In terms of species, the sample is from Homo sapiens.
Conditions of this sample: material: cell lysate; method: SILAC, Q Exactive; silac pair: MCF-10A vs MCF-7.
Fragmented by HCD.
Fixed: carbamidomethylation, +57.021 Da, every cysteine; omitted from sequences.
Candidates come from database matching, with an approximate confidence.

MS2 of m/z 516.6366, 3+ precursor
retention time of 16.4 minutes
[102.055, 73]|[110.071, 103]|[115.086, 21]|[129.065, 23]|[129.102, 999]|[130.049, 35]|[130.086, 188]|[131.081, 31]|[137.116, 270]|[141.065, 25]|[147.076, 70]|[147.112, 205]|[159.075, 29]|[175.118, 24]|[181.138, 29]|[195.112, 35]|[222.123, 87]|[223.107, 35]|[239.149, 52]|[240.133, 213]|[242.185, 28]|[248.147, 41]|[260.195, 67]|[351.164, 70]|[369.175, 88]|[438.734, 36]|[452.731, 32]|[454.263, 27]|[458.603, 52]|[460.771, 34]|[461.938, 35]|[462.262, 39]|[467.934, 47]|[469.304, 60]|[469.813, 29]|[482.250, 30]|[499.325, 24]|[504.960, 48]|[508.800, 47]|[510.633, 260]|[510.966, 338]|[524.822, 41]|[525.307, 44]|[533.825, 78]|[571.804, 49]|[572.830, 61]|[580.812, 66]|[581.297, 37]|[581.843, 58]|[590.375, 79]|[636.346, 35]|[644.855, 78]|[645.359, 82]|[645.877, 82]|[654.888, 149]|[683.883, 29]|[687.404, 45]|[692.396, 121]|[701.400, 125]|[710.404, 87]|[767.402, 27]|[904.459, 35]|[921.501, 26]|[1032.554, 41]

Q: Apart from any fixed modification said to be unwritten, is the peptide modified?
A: Yes, specifically cyclisation to pyroglutamate on the N-terminus.

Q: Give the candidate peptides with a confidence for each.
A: (pyro)-QKEIERHKQKIK
Estimated confidence: confident, 99%
Also possible: nothing close

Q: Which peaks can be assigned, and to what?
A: 147.112 (y1), 260.195 (y2), 469.304 (y7^2), 533.825 (y8^2), 654.888 (y10^2), 240.133 (b2), 369.175 (b3), 767.402 (b6), 904.459 (b7), 452.731 (b7^2), 1032.554 (b8), 580.812 (b9^2), 644.855 (b10^2), 701.400 (b11^2), 129.102 (y1-H2O), 130.086 (y1-NH3), 242.185 (y2-H2O), 499.325 (y4-NH3), 524.822 (y8-H2O^2), 525.307 (y8-NH3^2), 645.877 (y10-H2O^2), 222.123 (b2-H2O), 223.107 (b2-NH3), 351.164 (b3-H2O), 571.804 (b9-H2O^2), 636.346 (b10-NH3^2), 692.396 (b11-H2O^2), 510.633 (precursor-H2O^3), 510.966 (precursor-NH3^3), 102.055 (immonium E), 110.071 (immonium H), 645.359 (b10^2+i)

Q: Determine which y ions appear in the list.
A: y1, y2, y7, y8 and y10.

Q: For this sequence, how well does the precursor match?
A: The calculated m/z equals 516.6387; accordingly, the error equals -4.1 ppm.